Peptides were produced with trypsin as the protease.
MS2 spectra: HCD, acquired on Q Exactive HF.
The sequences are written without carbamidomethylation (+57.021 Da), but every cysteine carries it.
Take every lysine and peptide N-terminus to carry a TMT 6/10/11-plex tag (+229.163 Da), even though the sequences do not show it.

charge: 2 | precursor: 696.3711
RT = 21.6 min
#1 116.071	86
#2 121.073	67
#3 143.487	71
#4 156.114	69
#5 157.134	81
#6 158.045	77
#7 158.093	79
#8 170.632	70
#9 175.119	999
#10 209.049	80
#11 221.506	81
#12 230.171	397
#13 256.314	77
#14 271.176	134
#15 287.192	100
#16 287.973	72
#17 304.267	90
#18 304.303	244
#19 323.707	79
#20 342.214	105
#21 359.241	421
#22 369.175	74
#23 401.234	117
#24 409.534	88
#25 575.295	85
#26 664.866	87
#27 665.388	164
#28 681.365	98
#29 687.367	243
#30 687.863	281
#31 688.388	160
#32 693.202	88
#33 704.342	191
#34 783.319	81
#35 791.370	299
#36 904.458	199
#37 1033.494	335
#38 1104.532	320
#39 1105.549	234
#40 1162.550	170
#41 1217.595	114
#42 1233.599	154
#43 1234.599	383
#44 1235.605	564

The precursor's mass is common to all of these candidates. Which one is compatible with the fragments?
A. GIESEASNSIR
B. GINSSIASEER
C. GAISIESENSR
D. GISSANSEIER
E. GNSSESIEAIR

GNSSESIEAIR, option E. Matching b and y ions: 4 for A, 4 for B, 3 for C, 3 for D and 12 for E.

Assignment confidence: very high
Peak labels:
mz,ion
158.093,y1-NH3
175.119,y1
230.171,intact tag
271.176,y2-NH3
287.192,b1
342.214,y3-NH3
359.241,y3
401.234,b2
575.295,b4
687.367,precursor-H2O 2+
687.863,precursor-NH3 2+
688.388,y6
704.342,b5
791.370,b6
904.458,b7
1033.494,b8
1104.532,b9
1105.549,y10